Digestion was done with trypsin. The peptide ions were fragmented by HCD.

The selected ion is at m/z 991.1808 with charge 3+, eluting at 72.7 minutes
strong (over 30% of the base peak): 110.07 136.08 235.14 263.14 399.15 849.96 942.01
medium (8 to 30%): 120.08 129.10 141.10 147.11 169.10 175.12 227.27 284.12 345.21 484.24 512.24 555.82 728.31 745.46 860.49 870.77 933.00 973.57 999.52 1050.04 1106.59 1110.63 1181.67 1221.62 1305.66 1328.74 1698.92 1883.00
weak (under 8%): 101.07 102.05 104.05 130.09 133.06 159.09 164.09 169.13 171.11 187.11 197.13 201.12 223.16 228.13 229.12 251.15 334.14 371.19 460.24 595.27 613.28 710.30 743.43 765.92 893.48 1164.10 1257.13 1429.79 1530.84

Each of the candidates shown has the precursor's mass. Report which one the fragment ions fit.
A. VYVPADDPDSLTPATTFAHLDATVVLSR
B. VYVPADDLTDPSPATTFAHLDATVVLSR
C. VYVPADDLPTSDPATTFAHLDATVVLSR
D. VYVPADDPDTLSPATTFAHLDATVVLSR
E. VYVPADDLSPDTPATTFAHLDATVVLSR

B
Count of matched b and y ions: 19 for A, 24 for B, 20 for C, 20 for D and 20 for E.

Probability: 0.90
Peak annotations: 110.07 = H immonium | 120.08 = F immonium | 136.08 = Y immonium | 141.10 = PA-CO internal | 169.10 = PA internal | 169.13 = VP-CO internal | 175.12 = y1+ | 197.13 = VP internal | 201.12 = TV internal | 223.16 = HL-CO internal | 229.12 = DL internal | 235.14 = a2+ | 251.15 = HL internal | 263.14 = b2+ | 284.12 = PAD internal | 371.19 = PATT internal | 399.15 = PADD internal | 512.24 = PADDL internal | 555.82 = y10++ | 613.28 = PADDLT internal | 745.46 = y7+ | 765.92 = y14++ | 849.96 = y16++ | 860.49 = y8+ | 870.77 = y25+++ | 893.48 = y17++ | 933.00 = y18-H2O++ | 942.01 = y18++ | 973.57 = y9+ | 999.52 = y19++ | 1050.04 = y20++ | 1106.59 = y21++ | 1110.63 = y10+ | 1164.10 = y22++ | 1181.67 = y11+ | 1221.62 = y23++ | 1257.13 = y24++ | 1305.66 = y25++ | 1328.74 = y12+ | 1429.79 = y13+ | 1530.84 = y14+ | 1698.92 = y16+ | 1883.00 = y18+